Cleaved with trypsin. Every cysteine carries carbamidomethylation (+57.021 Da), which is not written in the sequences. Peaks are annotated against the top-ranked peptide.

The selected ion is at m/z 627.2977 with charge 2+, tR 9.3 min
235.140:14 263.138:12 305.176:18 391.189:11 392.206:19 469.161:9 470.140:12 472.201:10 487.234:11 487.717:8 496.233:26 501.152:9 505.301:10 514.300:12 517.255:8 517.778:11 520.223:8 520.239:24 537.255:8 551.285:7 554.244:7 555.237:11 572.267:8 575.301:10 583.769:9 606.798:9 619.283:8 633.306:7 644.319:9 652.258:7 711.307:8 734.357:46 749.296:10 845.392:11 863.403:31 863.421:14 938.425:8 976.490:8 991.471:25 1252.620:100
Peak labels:
235.140 → a2
263.138 → b2
305.176 → y3
391.189 → b3
392.206 → y4
487.234 → y10-H2O 2+
487.717 → y10-NH3 2+
496.233 → y10 2+
505.301 → y5
520.239 → b4
537.255 → y11-NH3 2+
734.357 → y8
749.296 → b7
845.392 → y9-H2O
863.403 → y9
991.471 → y10
Potential peptides:
1. YVQEGGDLSTGK (highly likely, 90%)
Chemical formula: C53H84N14O21 | Calculated mass: 1252.5935 Da | Precursor mass error: -10.1 ppm | Intensity explained: 48% | Bonds covered: 6 of 11 | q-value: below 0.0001 | Residues the ladder does not order: Y1-V2, G5-D7, T10-K12